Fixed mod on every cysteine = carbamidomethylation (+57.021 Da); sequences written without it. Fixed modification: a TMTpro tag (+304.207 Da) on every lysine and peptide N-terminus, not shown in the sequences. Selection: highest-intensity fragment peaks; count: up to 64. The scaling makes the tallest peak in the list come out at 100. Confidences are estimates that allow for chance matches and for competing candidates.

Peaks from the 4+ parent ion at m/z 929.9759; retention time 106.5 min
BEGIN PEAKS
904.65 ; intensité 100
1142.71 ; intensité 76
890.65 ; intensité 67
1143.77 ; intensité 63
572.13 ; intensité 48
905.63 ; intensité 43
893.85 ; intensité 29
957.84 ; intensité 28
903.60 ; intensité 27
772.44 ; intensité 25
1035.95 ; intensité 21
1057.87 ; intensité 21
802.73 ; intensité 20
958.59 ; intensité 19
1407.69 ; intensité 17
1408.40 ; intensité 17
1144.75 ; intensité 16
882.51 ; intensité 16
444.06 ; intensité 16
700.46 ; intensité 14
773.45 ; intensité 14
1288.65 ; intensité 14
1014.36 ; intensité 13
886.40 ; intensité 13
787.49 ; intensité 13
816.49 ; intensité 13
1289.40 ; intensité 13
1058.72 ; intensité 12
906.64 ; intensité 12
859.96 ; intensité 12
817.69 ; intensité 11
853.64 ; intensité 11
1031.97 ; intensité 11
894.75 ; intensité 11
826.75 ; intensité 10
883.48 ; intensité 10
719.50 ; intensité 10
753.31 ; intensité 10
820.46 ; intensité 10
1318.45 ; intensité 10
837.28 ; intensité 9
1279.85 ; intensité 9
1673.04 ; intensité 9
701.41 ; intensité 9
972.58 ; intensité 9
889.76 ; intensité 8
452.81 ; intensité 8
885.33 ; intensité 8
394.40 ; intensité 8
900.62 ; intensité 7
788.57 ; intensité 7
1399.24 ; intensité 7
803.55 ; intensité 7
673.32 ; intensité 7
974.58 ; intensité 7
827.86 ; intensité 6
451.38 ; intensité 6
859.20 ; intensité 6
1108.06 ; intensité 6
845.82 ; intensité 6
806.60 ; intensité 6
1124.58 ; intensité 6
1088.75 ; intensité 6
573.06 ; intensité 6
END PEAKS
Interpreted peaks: 719.50: y6 | 816.49: y7 | 903.60: y8 | 974.58: y9 | 1142.71: y11 | 572.13: y11^2 | 957.84: y19^2 | 1014.36: y20^2 | 1057.87: y21^2 | 904.65: b6 | 1088.75: b8 | 1288.65: b24^2 | 787.49: b5-H2O | 1673.04: b15-H2O | 905.63: b6 isotope | 1143.77: y11 isotope
ID: ALSQTVPSSGTNGVSLPADCTGAVPAASPDTAAWR
Est. probability: 90%
Modifications: only the fixed ones | Elemental formula: C152[13C]7H255N43[15N]2O55S | Theoretical neutral mass: 3715.8436 Da | Explained intensity: 45% | From protein: Ran-binding protein 3 (RANBP3, Q9H6Z4) | Organism: Homo sapiens | Neutral mass: 3715.874 Da | Residues whose order the peaks leave open: A1-V6, P7-S8, S9-V14, P17-V24, P25-A26, D30-R35

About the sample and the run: In terms of species, the sample is from Homo sapiens. Recorded for this sample: strain: Ramos; material: cells. The digestion used trypsin. Fragmented by CID. Expect fragment mass errors of up to 0.5 m/z.